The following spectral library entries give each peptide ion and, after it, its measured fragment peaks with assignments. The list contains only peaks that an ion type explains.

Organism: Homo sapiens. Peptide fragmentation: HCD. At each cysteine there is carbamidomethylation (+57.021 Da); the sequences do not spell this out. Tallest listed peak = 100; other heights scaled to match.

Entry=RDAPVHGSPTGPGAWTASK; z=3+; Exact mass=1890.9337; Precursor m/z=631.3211
m/z | Abund | Ion
:-: | :-: | :-:
110.072 | 47 | H immonium
129.103 | 11 | y1-18
147.113 | 12 | y1
159.092 | 12 | W immonium
234.145 | 24 | y2
272.136 | 9 | b2
305.182 | 13 | y3
338.681 | 55 | b6^2
367.192 | 61 | b7^2
401.702 | 19 | b8-18^2
406.230 | 14 | y4
410.708 | 100 | b8^2
500.752 | 14 | b10-18^2
509.759 | 12 | b10^2
511.301 | 33 | a5
536.775 | 38 | y11^2
538.269 | 13 | b11^2
539.295 | 96 | b5
592.310 | 12 | y5
615.306 | 18 | b13^2
625.316 | 68 | p-18^3
650.825 | 27 | b14^2
676.354 | 27 | b6
677.339 | 20 | y14^2
792.414 | 11 | a8
802.397 | 10 | b8-18
817.422 | 29 | y8
820.408 | 40 | b8
874.444 | 42 | y9
975.490 | 20 | y10
1072.544 | 68 | y11
1159.583 | 11 | y12
1216.598 | 27 | y13
//
Conf.: near certain

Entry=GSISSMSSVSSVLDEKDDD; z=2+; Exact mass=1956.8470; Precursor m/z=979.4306
m/z | Abund | Ion
:-: | :-: | :-:
240.134 | 18 | b3-18
345.177 | 19 | b4
414.197 | 10 | b5-18
492.194 | 54 | y4
545.240 | 23 | b6-18
563.245 | 13 | b6
621.237 | 35 | y5
632.269 | 13 | b7-18
650.281 | 10 | b7
719.302 | 10 | b8-18
736.263 | 78 | y6
818.371 | 31 | b9-18
836.385 | 15 | b9
849.347 | 82 | y7
855.399 | 10 | b17^2
905.408 | 12 | b10-18
907.412 | 16 | y17^2
912.908 | 23 | b18^2
923.412 | 12 | b10
948.417 | 20 | y8
970.427 | 39 | p-18^2
1035.445 | 40 | y9
1091.499 | 15 | b12-18
1122.481 | 100 | y10
1204.588 | 17 | b13-18
1221.549 | 26 | y11
1308.579 | 35 | y12
1395.619 | 58 | y13
1526.656 | 11 | y14
1527.672 | 15 | y14 13C
1700.719 | 10 | y16
//
Conf.: near certain